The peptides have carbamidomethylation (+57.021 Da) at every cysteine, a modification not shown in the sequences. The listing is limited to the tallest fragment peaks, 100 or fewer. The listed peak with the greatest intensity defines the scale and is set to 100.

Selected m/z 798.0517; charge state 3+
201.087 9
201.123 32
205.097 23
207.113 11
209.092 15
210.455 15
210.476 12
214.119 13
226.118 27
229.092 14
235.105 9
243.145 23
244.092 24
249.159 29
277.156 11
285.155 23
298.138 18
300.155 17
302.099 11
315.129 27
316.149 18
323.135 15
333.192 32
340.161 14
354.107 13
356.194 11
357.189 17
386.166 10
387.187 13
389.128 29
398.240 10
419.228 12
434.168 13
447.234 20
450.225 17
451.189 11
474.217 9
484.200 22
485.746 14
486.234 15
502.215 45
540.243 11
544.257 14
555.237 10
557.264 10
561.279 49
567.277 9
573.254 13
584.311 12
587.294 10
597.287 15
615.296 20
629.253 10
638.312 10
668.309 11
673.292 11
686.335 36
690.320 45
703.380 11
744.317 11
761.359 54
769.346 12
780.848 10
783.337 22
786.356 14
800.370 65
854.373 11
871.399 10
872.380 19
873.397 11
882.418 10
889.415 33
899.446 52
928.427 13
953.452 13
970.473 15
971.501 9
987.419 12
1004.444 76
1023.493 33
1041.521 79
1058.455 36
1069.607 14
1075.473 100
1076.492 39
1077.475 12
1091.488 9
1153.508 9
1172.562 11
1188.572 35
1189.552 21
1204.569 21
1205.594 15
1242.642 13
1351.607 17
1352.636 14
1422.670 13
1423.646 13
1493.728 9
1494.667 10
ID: LSDADIANVAAYIADQAENNKW (99%)
Mods: none
Chemical formula: C104H158N28O37
Theoretical neutral mass: 2391.1343 Da
Mass error: -0.4 ppm
Bonds covered: 20 of 21
Source protein: Cytochrome c6 (petJ, O30881)
Residues: 96-117
Neutral mass: 2391.133 Da
Order taken from the database: L1-S2
Fragment annotation: 201.087 internal AE; 201.123 b2+; 205.097 y1+; 207.113 internal AY-CO; 214.119 internal NV; 229.092 internal NN; 235.105 internal AY; 243.145 internal NK; 244.092 internal DQ; 249.159 internal YI-CO; 277.156 internal YI; 285.155 internal ANV; 298.138 b3-H2O+; 300.155 internal ADI; 302.099 internal DAD; 315.129 internal ADQ; 316.149 b3+; 333.192 y2+; 356.194 internal ANVA; 357.189 internal NNK; 386.166 internal ADQA; 387.187 b4+; 389.128 internal SDAD; 398.240 internal IANV; 419.228 internal AAYI; 447.234 y3+; 474.217 a5+; 484.200 b5-H2O+; 502.215 b5+; 544.257 y4-NH3+; 561.279 y4+; 597.287 b6-H2O+; 615.296 b6+; 673.292 y5-NH3+; 686.335 b7+; 690.320 y5+; 761.359 y6+; 800.370 b8+; 871.399 y7-H2O+; 872.380 y7-NH3+; 882.418 b9-NH3+; 889.415 y7+; 899.446 b9+; 953.452 b10-NH3+; 970.473 b10+; 987.419 y8-NH3+; 1004.444 y8+; 1041.521 b11+; 1058.455 y9-NH3+; 1075.473 y9+; 1188.572 y10+; 1204.569 b12+; 1351.607 y11+; 1422.670 y12+

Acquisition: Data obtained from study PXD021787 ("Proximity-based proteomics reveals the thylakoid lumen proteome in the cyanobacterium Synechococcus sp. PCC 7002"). Species in the dataset: Synechococcus sp. and Picosynechococcus sp. PCC 7002. Recorded for this sample: strain: PCC 7002; material: cells; medium: A+ medium, 37 °C, continuous light; treatment: biotin-phenol 2.5 mM 30 min then H2O2 10 mM 1 min (APEX2 labelling); extract: streptavidin enrichment of biotinylated proteins, on-bead trypsin digest. The enzyme used for digestion was trypsin. MS/MS acquired on Q Exactive HF-X. Multiply charged fragments may be listed at their singly charged m/z, since the data were charge-deconvoluted.